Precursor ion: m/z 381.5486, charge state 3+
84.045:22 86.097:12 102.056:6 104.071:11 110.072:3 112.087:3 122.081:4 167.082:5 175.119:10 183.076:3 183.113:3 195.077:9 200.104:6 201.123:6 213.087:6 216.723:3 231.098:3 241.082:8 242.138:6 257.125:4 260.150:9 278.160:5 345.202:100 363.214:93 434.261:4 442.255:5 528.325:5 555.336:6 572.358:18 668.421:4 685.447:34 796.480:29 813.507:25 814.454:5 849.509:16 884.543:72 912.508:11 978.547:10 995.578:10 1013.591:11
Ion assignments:
175.119 y1
572.358 y4
685.447 y5
813.507 y6
884.543 y7
1013.591 y8
442.255 y3-NH3
555.336 y4-NH3
668.421 y5-NH3
796.480 y6-NH3
434.261 y7-NH3^2
995.578 y8-H2O
241.082 b2-H2O
102.056 a1
231.098 a2
200.104 internal AQ
84.045 imm. E-H2O
86.097 imm. L/I
112.087 imm. R-NH3
Top candidate: EEAQIIQRR
Confidence: near certain, 99%
Calculated mass: 1141.6204 Da
Precursor mass error: +3.1 ppm
Intensity explained: 48%
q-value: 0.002
Residues the ladder does not order: I6-R8

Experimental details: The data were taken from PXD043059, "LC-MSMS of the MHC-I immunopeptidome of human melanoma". The analysed material came from Homo sapiens. Conditions of this sample: extract: MHC class I immunoprecipitated peptides. Take into account that no protease digestion was applied to these peptides. The instrument in this experiment was orbitrap.